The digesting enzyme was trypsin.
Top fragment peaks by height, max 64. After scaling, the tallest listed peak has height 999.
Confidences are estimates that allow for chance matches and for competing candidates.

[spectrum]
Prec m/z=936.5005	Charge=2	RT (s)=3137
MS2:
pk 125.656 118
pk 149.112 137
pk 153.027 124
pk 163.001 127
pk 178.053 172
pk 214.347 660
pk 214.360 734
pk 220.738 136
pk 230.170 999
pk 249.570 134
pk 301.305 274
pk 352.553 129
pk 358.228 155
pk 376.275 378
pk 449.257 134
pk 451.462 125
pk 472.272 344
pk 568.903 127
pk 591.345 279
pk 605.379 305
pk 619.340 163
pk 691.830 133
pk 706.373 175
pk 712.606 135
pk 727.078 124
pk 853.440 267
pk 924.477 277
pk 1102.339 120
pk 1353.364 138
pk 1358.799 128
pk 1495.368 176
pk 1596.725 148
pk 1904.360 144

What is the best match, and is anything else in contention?
(tmt)-GANFSFAVEDTQK(tmt)
Assignment confidence: very high, 99%

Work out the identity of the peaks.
[(230.170, "cleaved tag"), (358.228, "b(2)"), (376.275, "y(1)"), (472.272, "b(3)"), (591.345, "a(4)"), (605.379, "y(3)"), (619.340, "b(4)"), (706.373, "b(5)"), (853.440, "b(6)"), (924.477, "b(7)")]

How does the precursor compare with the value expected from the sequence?
The theoretical m/z is 936.4988, which gives an error of +1.8 ppm.